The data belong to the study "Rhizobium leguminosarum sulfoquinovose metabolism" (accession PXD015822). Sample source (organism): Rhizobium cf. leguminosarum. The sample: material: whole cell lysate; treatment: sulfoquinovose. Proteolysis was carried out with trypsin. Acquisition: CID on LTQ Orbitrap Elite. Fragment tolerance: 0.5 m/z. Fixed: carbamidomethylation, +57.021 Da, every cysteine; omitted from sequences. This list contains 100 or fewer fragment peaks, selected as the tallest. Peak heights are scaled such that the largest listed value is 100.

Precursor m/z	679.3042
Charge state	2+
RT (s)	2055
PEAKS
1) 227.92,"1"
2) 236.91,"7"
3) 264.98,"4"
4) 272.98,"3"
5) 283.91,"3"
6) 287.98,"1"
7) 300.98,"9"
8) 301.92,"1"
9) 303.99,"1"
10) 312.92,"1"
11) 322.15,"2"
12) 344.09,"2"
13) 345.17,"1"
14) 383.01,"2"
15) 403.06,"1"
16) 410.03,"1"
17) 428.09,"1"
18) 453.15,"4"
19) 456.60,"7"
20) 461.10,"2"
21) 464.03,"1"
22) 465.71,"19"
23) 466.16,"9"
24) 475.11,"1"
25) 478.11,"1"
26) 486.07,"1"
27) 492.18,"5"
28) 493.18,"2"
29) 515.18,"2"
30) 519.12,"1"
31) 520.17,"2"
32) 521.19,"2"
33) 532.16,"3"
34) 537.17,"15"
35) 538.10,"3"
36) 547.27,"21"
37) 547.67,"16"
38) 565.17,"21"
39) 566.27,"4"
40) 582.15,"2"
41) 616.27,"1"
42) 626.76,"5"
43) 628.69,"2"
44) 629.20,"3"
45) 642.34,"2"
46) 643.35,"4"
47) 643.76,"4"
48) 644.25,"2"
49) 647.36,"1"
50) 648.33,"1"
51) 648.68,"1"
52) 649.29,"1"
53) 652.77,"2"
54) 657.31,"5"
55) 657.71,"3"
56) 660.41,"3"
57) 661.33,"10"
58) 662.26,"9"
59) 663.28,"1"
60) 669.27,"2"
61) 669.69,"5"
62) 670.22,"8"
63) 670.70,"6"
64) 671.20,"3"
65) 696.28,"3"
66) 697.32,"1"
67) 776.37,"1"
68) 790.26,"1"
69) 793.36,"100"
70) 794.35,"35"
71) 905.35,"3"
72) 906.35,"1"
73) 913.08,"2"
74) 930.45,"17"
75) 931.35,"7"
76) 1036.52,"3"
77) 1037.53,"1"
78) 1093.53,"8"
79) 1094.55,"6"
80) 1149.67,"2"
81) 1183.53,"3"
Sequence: TYYHPNEMFR
Probability: 0.99
Elemental formula: C62H84N16O17S
Calculated monoisotopic mass: 1356.5921 Da
Explained intensity: 59%
Bonds covered: 8 of 9
Marked peaks: 264.98 -> b2 | 453.15 -> y3 | 465.71 -> y7 2+ | 537.17 -> a4 | 547.67 -> y8 2+ | 565.17 -> b4 | 566.27 -> b4 isotope | 628.69 -> y9 2+ | 696.28 -> y5 | 697.32 -> y5 isotope | 793.36 -> y6 | 794.35 -> y6 isotope | 905.35 -> b7 | 906.35 -> b7 isotope | 930.45 -> y7 | 931.35 -> y7 isotope | 1036.52 -> b8 | 1037.53 -> b8 isotope | 1093.53 -> y8 | 1094.55 -> y8 isotope | 1183.53 -> b9